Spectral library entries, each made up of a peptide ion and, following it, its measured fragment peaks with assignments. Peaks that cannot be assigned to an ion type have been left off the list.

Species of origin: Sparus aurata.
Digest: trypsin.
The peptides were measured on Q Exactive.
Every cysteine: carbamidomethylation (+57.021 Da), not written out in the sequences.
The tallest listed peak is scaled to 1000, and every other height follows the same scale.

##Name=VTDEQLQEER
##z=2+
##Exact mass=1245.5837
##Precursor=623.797
m/z  Height  Ion
86.0965  1000  L/I immonium
88.0393  159  D immonium
101.0708  333  Q immonium
102.0546  144  E immonium
173.1273  716  a2
175.1178  448  y1
183.1119  100  b2-H2O
201.1219  367  b2
217.0804  311  int(TD)
245.0752  156  int(DE)
258.1067  127  int(EQ)
298.1377  150  b3-H2O
304.1598  239  y2
316.1479  149  b3
373.1328  138  int(DEQ)
433.2015  235  y3
561.2592  489  y4
674.3414  560  y5
785.3710  120  y6-NH3
802.4003  430  y6
931.4415  340  y7
1046.4684  875  y8
1147.5098  244  y9
END
Chance of being right: 99%

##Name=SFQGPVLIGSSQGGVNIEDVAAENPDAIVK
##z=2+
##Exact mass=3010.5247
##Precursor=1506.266
m/z  Height  Ion
246.1785  124  y2
254.1469  107  int(GPV)
310.2102  134  int(PVL)
367.2309  235  int(GPVL)
382.2048  130  int(QGPV)
420.1833  241  b4
430.2993  320  y4
598.2947  301  b6-H2O
616.3060  172  b6
642.3762  1000  y6
711.3777  404  b7-H2O
729.3878  469  b7
756.4196  484  y7
824.4568  117  b8-H2O
842.4713  203  b8
885.4619  286  y8
956.5004  459  y9
1027.5319  483  y10
1126.6019  234  y11
1241.6224  307  y12
1370.6705  297  y13
1483.7505  168  y14
1597.7919  330  y15
1598.7924  450  y15 isotope
1810.9008  474  y18
1811.9071  596  y18 isotope
1921.9373  127  y19-NH3
2025.9977  181  y20
2170.0410  985  y22
2283.1157  306  y23
2396.2239  137  y24
END
Chance of being right: 99%